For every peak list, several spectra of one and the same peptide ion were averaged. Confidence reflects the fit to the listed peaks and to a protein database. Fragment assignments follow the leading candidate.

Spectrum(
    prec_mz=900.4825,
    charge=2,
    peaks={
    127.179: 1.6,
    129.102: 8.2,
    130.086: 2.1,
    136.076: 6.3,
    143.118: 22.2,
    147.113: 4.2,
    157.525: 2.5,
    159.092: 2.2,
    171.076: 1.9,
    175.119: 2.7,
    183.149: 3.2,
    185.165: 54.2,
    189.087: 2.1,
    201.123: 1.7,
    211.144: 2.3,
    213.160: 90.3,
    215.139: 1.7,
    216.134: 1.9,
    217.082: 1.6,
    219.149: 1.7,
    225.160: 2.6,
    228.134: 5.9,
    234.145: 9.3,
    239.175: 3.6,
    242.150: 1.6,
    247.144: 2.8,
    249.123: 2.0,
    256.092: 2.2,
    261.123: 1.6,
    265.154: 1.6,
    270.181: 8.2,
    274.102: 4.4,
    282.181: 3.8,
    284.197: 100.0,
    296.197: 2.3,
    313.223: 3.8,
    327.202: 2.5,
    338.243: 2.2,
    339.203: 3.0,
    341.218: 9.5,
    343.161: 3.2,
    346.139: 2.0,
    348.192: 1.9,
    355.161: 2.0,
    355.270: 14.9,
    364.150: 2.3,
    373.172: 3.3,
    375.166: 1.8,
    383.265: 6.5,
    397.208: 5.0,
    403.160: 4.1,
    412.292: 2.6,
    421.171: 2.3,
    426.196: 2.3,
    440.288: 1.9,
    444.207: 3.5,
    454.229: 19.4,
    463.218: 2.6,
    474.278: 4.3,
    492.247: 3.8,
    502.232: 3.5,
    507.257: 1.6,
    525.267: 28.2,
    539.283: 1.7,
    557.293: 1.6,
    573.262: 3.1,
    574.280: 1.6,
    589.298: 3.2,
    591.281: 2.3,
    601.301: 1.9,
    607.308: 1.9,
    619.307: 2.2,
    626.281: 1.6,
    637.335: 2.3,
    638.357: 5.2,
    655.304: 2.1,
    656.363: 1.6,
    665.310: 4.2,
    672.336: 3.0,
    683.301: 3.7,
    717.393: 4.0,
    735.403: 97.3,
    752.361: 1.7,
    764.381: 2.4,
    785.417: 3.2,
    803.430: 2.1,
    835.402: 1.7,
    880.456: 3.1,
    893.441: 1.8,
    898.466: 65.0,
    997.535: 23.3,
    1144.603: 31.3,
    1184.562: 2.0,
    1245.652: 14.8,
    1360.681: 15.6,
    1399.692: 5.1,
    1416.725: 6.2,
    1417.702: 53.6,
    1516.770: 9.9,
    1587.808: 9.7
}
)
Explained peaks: 129.102 [y1-H2O], 130.086 [y1-NH3], 136.076 [immonium Y], 147.113 [y1], 183.149 [internal-PI-CO], 185.165 [a2], 189.087 [internal-N(deam)T-CO], 211.144 [internal-PI], 213.160 [b2], 216.134 [y2-H2O], 217.082 [internal-N(deam)T], 219.149 [internal-FV-CO], 228.134 [internal-AVG], 234.145 [y2], 242.150 [internal-IAG], 247.144 [internal-FV], 249.123 [internal-TF], 256.092 [internal-GN(deam)T-H2O], 261.123 [internal-YP], 270.181 [internal-VAV], 274.102 [internal-GN(deam)T], 282.181 [internal-PIA], 284.197 [b3], 327.202 [internal-VAVG], 339.203 [internal-PIAG], 343.161 [internal-AVGN(deam)], 346.139 [internal-N(deam)TF-H2O], 348.192 [internal-TFV], 355.270 [a4], 364.150 [internal-N(deam)TF], 373.172 [internal-VGN(deam)T], 383.265 [b4], 397.208 [y3], 412.292 [a5], 421.171 [internal-GN(deam)TF], 440.288 [b5], 454.229 [y4], 463.218 [internal-N(deam)TFV], 507.257 [y5-H2O], 525.267 [y5], 589.298 [internal-PIAGYS], 638.357 [y6], 656.363 [b7], 672.336 [y12-NH3^2+], 717.393 [y7-H2O], 735.403 [y7], 785.417 [b8-H2O], 803.430 [b8], 880.456 [y8-H2O], 898.466 [y8], 997.535 [y9], 1144.603 [y10], 1245.652 [y11], 1360.681 [y12], 1399.692 [y13-H2O], 1417.702 [y13], 1516.770 [y14], 1587.808 [y15]
Best match: LVAVGN(deam)TFVYPIAGYSK [0.99]
Theoretical neutral mass: 1798.9505 Da
Intensity explained: 85%
Order not shown by the fragments: L1-V2

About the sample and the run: This sample is of Escherichia coli origin. Frag. method: HCD.